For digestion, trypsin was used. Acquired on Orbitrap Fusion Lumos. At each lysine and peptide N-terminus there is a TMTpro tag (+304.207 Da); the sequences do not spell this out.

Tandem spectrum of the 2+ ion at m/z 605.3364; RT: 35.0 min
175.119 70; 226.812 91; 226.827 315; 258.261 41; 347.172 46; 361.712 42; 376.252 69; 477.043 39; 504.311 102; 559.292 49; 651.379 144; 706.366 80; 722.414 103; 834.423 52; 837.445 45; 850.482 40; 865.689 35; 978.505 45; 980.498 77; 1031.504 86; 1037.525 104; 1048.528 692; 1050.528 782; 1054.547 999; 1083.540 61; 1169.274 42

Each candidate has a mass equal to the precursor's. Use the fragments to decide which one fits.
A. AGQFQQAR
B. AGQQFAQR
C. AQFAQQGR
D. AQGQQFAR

Chosen: C (AQFAQQGR).

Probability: 99%
Fragment annotation: b3 651.379; b4 722.414; b2 504.311; y6 706.366; y1 175.119; b1 376.252; y7 834.423; y5 559.292; b5 850.482